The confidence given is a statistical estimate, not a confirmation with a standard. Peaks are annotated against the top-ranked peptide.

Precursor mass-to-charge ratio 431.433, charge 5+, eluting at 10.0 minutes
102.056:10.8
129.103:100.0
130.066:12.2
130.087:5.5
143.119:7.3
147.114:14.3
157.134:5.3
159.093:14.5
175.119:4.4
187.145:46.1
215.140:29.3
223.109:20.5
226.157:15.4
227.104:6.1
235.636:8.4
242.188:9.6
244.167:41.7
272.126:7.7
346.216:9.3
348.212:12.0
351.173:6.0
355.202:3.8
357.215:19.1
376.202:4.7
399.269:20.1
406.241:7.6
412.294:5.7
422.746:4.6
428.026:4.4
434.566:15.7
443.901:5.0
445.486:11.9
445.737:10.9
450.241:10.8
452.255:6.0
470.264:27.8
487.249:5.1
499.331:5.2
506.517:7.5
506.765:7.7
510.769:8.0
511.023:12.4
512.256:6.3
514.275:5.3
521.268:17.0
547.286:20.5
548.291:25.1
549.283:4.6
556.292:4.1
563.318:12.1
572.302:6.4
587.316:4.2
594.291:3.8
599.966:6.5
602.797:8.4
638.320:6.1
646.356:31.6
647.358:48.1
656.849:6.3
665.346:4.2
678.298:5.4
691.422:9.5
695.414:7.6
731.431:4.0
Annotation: 147.114 is y1 +K | 244.167 is y2 +P | 470.264 is y4 +PE | 235.636 is y4++ | 695.414 is y6 +PK | 348.212 is y6++ | 556.292 is y9++ +TWE | 242.188 is b2 +LK | 357.215 is b3 +D | 572.302 is b10++ | 665.346 is b11++ +W | 443.901 is b11+++ | 129.103 is y1-H2O | 130.087 is y1-NH3 | 226.157 is y2-H2O | 355.202 is y3-H2O | 452.255 is y4-H2O | 547.286 is y9-H2O++ | 428.026 is prec-NH3^5 | 102.056 is imm. E | 159.093 is imm. W
Peptide call: LKDEKGKDQTWEPKPEPK
Confidence in the match: very strong, 99%
Mods: none
Molecular formula: C96H153N25O31
From protein: CRISPR-associated protein Csh2 (DEACI_0126, A0A8S0XCT7)
Position in protein: 122-139
Species: Acididesulfobacillus acetoxydans
Observed mass: 2152.129 Da
Residues the ladder does not order: L1-K2, E4-Q9, P13-K14, P15-E16

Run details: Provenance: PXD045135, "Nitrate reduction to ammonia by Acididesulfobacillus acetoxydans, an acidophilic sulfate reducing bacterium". Source organism: Acididesulfobacillus acetoxydans. Conditions of this sample: strain: DSM 29876; material: cells; medium: anoxic basal medium with glycerol and yeast extract; time: mid-exponential phase; treatment: sulfate as electron acceptor (20 mM sulfate). The proteins underwent trypsin digestion. The peptide ions were fragmented by HCD; the mass spectrometer was Orbitrap Exploris 480.